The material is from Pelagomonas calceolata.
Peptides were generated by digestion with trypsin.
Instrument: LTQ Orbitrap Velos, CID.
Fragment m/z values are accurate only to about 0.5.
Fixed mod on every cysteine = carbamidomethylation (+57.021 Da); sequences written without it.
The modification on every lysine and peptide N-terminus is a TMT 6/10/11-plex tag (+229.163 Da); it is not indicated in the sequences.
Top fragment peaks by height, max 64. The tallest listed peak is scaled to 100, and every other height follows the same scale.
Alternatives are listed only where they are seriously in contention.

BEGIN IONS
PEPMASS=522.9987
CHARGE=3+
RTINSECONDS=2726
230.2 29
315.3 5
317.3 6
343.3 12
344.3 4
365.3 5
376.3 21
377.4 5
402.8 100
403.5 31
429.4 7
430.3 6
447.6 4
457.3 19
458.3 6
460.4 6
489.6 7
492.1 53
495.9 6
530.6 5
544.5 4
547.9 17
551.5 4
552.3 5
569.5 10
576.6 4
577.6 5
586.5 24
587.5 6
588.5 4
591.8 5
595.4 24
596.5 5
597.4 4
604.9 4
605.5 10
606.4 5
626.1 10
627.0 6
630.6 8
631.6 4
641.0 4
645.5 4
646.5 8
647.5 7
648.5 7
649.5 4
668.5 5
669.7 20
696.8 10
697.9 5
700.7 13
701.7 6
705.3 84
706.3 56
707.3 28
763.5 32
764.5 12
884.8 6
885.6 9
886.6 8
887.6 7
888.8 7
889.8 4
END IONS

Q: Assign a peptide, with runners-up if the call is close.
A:
#1 SLFADAKK | 0.99

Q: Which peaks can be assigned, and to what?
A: 402.8 [y3^2], 763.5 [b5], 376.3 [y1], 764.5 [b5 M+1], 569.5 [y6^2], 626.1 [y7^2], 648.5 [b4], 460.4 [y4^2], 317.3 [b1], 495.9 [y5^2], 377.4 [y1 M+1], 649.5 [b4 M+1]

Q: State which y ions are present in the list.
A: y1, y3, y4, y5, y6 and y7.

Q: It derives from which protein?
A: AAA+ ATPase domain-containing protein (PECAL_6P06590, A0A8J2X314), residues 294 to 301.